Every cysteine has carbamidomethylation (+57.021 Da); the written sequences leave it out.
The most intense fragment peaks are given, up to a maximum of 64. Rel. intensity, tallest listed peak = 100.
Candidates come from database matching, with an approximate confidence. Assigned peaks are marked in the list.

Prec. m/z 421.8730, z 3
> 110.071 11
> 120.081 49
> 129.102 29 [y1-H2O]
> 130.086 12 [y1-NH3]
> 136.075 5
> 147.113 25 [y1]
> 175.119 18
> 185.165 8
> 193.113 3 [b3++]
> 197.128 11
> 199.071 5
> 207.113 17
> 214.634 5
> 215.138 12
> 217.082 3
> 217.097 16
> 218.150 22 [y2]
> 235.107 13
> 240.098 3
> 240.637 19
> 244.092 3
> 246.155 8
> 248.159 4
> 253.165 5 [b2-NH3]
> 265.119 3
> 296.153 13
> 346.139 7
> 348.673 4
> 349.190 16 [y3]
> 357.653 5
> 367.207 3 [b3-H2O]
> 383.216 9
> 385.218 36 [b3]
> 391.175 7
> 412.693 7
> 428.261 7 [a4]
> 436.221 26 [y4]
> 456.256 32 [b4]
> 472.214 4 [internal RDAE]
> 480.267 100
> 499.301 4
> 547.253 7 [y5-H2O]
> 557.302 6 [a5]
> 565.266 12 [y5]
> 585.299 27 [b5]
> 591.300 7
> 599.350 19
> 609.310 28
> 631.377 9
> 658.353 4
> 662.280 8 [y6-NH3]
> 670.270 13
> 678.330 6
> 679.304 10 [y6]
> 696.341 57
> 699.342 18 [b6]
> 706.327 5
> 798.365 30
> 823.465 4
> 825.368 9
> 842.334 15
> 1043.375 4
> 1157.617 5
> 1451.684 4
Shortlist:
- LRDAENESMAK, 0.99
Molecular formula: C50H86N16O20S | Calculated monoisotopic mass: 1262.5925 Da | Bond coverage: 8 of 10 | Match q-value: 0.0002 | Protein: Formin-like protein 1 (FMNL1, O95466) | Protein's organism: Homo sapiens | Observed mass: 1262.597 Da

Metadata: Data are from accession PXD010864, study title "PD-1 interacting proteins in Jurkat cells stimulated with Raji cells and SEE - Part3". Species of origin: Homo sapiens. The sample: strain: Jurkat T cells with Raji B cells; material: cell lysate; extract: Strep-Tactin affinity purification of PD-1 complexes. Digestion: trypsin. Which instrument? Orbitrap Fusion Lumos. Note that fragments of known charge are reported as if singly charged.